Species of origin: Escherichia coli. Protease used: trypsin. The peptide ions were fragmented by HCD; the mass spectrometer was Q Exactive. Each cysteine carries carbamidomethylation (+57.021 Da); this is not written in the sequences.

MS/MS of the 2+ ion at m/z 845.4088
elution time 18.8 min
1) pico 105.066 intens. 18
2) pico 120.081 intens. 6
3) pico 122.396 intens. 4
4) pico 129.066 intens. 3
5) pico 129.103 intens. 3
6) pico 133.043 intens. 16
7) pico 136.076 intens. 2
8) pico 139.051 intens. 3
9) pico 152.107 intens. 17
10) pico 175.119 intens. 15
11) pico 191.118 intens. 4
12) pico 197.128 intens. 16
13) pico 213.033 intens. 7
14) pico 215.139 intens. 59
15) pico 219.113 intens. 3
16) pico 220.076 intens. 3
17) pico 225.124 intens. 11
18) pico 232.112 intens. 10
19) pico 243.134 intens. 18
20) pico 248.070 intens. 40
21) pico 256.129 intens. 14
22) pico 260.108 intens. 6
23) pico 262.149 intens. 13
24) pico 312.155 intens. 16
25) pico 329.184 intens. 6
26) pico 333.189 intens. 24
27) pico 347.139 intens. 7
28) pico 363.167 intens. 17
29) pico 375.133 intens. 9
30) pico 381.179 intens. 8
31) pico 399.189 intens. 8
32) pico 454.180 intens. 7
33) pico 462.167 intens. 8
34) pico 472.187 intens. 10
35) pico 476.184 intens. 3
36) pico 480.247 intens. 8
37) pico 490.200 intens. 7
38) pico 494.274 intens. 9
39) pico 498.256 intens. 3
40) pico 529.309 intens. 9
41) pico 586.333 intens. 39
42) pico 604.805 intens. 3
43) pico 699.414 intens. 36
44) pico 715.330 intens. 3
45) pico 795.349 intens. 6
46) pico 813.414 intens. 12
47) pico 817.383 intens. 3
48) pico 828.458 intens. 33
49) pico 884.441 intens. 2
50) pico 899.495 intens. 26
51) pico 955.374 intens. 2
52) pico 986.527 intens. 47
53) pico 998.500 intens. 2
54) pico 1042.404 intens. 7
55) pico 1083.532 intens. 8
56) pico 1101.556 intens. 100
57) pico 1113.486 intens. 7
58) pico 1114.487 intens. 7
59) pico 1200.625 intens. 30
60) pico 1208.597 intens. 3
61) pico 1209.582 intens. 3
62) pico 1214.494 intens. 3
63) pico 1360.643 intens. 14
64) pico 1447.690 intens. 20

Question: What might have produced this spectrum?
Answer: EISCVDSAELGK(cr)ASR
Estimated probability: 99%

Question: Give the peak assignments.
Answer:
y10: 1101.56
a2: 215.14
y9: 986.53
internal SC: 248.07
y5: 586.33
y6: 699.41
y7: 828.46
y11: 1200.63
y8: 899.50
y3: 333.19
y13: 1447.69
b2: 243.13
b3-18: 312.16
imm. C(cam): 133.04
y1: 175.12
y12: 1360.64
y2: 262.15
b2-18: 225.12
b4-18: 472.19
internal CV-28: 232.11
internal CVD: 375.13
y4: 529.31
internal SCVD: 462.17
b4: 490.20
internal SCV: 347.14
internal CV: 260.11
internal SC-28: 220.08

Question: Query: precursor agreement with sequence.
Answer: Error in ppm: -0.5 (calculated m/z 845.4093).

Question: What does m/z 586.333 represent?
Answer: m/z 586.333 is identified as y5, representing the last 5 residues (GKASR), charge 1+.